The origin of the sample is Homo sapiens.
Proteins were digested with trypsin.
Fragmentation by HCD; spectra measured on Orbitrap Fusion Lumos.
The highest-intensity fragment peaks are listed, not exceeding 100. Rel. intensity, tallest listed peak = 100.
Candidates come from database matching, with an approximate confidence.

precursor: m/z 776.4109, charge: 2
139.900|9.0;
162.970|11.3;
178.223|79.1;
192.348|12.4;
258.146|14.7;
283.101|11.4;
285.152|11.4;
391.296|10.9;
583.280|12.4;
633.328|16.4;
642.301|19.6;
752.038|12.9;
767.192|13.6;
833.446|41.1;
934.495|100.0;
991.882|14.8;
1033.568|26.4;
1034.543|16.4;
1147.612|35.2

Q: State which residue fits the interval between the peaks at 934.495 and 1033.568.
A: The spacing comes out at 99.073. That corresponds to valine (V), residue mass 99.068.

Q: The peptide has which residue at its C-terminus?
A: R = arginine.

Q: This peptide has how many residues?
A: The peptide has 13 residues.

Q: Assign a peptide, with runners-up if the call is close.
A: {"GVTFNVTTVDTK(+114.04)R": "99%"}

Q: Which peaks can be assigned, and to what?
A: 258.15 b3+ | 633.33 y4+ | 833.45 y6+ | 934.50 y7+ | 1033.57 y8+ | 1147.61 y9+

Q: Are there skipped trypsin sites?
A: No, none.

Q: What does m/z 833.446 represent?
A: The peak at m/z 833.446 is y6+: the last 6 residues (TVDTKR), charge 1+.

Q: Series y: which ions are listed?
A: y4, y6, y7, y8 and y9.

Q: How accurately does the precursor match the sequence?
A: m/z (calc) = 776.4099; error = +1.3 ppm.